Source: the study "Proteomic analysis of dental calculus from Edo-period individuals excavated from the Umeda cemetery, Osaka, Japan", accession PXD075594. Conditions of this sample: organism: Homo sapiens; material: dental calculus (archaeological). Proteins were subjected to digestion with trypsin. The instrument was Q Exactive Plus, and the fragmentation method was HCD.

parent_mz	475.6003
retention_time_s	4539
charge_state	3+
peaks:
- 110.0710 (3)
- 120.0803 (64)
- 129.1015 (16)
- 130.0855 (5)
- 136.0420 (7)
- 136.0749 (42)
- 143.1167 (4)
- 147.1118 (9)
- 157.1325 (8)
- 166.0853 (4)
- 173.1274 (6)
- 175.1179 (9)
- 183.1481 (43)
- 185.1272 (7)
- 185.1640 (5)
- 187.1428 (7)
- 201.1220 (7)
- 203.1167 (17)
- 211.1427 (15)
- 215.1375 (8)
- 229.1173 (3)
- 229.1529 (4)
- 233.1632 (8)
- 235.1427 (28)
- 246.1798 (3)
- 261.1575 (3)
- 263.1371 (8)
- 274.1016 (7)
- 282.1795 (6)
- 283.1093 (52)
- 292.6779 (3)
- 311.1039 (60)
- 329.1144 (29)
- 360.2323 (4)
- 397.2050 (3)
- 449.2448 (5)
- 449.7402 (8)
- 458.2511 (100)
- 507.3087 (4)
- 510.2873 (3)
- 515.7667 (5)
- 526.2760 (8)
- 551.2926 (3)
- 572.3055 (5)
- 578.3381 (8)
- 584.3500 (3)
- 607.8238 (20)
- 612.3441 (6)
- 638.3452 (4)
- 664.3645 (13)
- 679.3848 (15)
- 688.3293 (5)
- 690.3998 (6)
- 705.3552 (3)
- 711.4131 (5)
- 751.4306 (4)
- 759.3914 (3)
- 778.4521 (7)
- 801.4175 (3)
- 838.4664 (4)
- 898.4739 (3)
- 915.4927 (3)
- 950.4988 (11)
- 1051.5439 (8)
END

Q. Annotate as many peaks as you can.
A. 175.1179 (y1 +R), 705.3552 (y6), 915.4927 (y8 +PL), 458.2511 (y8^2+), 515.7667 (y9^2+ +D), 572.3055 (y10^2+ +L), 607.8238 (y11^2+ +A), 664.3645 (y12^2+ +L), 211.1427 (b2 +PL), 282.1795 (b3 +A), 510.2873 (b5 +LD), 688.3293 (y6-NH3), 801.4175 (y7-NH3), 898.4739 (y8-NH3), 449.2448 (y8-H2O^2+), 449.7402 (y8-NH3^2+), 183.1481 (a2), 397.2050 (internal-ALDP), 612.3441 (internal-PLGTSR)

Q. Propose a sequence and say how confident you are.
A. PLALDPLGTSRER [0.99]

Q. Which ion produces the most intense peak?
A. m/z 458.2511 represents y8^2+, namely the last 8 residues (PLGTSRER), charge 2+.

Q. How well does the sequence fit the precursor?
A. The computed m/z is 475.6001; the error is therefore +0.5 ppm.

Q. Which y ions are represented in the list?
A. y1, y6, y8, y9, y10, y11 and y12.

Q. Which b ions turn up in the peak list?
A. b2, b3 and b5.